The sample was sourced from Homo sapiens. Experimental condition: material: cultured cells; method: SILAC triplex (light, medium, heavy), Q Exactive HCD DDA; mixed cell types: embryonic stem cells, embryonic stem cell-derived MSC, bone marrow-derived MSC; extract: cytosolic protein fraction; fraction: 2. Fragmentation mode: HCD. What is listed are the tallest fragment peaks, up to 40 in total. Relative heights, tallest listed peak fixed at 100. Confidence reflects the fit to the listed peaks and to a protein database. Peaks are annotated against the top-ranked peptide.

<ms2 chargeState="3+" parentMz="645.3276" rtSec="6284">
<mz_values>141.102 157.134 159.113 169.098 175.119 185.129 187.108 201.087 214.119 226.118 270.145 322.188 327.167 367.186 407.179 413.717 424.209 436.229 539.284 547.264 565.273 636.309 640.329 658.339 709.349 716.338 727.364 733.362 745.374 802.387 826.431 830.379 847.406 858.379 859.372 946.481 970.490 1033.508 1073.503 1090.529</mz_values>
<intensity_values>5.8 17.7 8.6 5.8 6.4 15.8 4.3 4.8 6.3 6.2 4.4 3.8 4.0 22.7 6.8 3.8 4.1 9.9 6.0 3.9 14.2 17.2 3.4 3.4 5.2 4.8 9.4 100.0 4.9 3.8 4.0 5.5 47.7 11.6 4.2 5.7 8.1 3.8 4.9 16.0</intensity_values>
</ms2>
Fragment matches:
141.102 → internal-PA-CO
157.134 → a2
159.113 → internal-SV-CO
169.098 → internal-PA
175.119 → y1
185.129 → b2
187.108 → internal-SV
201.087 → internal-AE
214.119 → internal-VN
322.188 → y2
367.186 → y6^2
424.209 → y7^2
436.229 → y3
539.284 → b6-H2O
547.264 → y4-H2O
565.273 → y4
636.309 → y5
640.329 → b7-H2O
658.339 → b7
716.338 → y6-NH3
727.364 → b8-H2O
733.362 → y6
745.374 → b8
802.387 → y16-NH3^2
826.431 → b9-H2O
830.379 → y7-NH3
847.406 → y7
946.481 → y8
970.490 → b11-H2O
1033.508 → y9
1073.503 → y10-NH3
1090.529 → y10
Likeliest peptide: LAEGSVTSVGSVNPAENFR - 99%
PTMs: none
Precursor mass error: +3.5 ppm
Matched intensity: 89%
Backbone bonds with an ion: 13 of 18
Protein: X-ray repair cross-complementing protein 5 (XRCC5, P13010)
Species: Homo sapiens
Observed mass: 1932.961 Da